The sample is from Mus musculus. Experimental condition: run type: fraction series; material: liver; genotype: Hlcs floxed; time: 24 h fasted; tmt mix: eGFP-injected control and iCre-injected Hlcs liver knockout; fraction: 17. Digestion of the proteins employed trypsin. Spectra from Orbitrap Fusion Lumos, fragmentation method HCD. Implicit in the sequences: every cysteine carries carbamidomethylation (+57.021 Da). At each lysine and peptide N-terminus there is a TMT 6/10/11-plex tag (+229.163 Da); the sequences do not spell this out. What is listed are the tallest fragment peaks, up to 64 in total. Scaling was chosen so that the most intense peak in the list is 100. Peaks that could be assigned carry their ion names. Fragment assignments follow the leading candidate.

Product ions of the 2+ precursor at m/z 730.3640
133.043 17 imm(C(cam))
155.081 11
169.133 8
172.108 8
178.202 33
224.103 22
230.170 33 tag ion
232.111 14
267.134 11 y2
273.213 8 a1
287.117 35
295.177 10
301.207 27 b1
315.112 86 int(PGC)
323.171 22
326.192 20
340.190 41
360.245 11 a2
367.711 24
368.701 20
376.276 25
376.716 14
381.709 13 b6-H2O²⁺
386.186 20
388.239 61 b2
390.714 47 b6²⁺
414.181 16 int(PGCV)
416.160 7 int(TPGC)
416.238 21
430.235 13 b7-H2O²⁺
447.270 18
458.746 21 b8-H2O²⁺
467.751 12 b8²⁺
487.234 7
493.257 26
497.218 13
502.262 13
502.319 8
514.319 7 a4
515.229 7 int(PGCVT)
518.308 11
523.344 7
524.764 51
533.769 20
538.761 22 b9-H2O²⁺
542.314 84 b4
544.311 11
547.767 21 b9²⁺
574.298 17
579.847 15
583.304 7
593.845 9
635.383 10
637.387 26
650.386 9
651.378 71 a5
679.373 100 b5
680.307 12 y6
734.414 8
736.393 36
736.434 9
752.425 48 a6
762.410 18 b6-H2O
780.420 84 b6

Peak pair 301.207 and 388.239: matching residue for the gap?
The difference is 87.032, which corresponds to serine (S), residue mass 87.032.

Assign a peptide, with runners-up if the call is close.
ASPGHTPGCVTF
Confidence: 99%

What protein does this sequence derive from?
Persulfide dioxygenase ETHE1, mitochondrial (Ethe1, Q9DCM0), residues 131 to 142.

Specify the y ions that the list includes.
y2 and y6.

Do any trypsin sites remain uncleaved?
It has none.